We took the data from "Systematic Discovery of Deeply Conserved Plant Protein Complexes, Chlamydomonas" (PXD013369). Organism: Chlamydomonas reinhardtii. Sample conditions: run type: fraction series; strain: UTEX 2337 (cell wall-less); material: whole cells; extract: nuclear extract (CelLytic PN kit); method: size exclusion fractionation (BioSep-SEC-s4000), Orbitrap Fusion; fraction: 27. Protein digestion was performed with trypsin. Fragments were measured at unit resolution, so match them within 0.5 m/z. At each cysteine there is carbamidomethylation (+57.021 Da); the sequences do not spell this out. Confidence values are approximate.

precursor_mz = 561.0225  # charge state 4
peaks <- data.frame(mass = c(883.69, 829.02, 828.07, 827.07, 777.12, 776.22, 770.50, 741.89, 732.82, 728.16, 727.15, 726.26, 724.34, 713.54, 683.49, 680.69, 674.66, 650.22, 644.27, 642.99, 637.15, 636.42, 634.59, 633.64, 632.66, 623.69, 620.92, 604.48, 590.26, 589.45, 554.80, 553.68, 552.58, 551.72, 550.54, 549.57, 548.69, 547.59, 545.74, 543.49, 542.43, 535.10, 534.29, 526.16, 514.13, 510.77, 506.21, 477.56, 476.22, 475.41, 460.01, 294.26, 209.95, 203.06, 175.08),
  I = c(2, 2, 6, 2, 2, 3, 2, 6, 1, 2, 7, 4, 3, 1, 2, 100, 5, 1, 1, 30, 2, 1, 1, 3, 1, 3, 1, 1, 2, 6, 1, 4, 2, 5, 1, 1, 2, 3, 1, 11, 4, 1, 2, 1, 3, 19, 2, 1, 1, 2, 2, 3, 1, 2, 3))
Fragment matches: [(203.06, "b2"), (294.26, "y5++"), (543.49, "b9-H2O++"), (642.99, "y16+++"), (680.69, "y17+++"), (828.07, "b14++")]
Likeliest peptide: AMLCLIYHTAIHDDFHGAR
Match probability: 0.99
Molecular formula: C99H149N29O27S2 | Calculated monoisotopic mass: 2240.0619 Da | Precursor mass error: -0.5 ppm | Source protein: Eukaryotic translation initiation factor 3 subunit C (CHLRE_04g217550v5, A0A2K3DTD5) | Residues: 517-535 | Species: Chlamydomonas reinhardtii | Precursor neutral mass: 2240.061 Da | Order not fixed by the main ion series: A1-M2, C4-D14, F15-R19